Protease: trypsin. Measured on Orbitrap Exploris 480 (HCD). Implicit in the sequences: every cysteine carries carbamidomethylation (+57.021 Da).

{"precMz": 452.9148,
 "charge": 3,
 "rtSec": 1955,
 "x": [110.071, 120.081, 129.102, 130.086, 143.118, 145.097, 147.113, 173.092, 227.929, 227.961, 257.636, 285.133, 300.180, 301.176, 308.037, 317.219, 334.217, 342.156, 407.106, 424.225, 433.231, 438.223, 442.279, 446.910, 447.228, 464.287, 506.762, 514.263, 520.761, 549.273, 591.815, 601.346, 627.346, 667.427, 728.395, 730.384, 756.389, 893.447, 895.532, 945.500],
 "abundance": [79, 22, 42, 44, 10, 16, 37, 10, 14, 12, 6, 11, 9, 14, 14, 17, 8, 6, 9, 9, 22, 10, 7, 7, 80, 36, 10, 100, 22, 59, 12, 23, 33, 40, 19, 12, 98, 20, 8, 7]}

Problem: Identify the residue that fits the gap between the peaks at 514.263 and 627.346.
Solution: With a residue mass of 113.084, leucine or isoleucine (L/I) matches the gap of 113.083.

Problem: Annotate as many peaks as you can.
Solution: 110.07 -> imm H, 120.08 -> imm F, 129.10 -> y1-H2O, 130.09 -> y1-NH3, 147.11 -> y1, 257.64 -> b4²⁺, 285.13 -> int HF, 301.18 -> y5²⁺, 317.22 -> y3, 342.16 -> int HFG, 438.22 -> b7-H2O²⁺, 446.91 -> precursor-H2O³⁺, 447.23 -> b7²⁺, 464.29 -> y4, 514.26 -> b4, 520.76 -> b8²⁺, 549.27 -> b9²⁺, 601.35 -> y5, 627.35 -> b5, 728.40 -> a6, 730.38 -> y6, 756.39 -> b6, 893.45 -> b7

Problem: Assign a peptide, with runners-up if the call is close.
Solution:
  IREDIEHFGIK (0.99)

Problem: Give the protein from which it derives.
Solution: Septin-4 isoform X1 (Sept4, A0AAX6S304, Heterocephalus glaber), residues 821 to 831; number of other genes with the same peptide: 1.

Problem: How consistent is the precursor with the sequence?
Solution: From the calculated m/z, 452.9139, an error of +2.1 ppm follows.

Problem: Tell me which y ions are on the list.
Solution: y1, y3, y4, y5 and y6.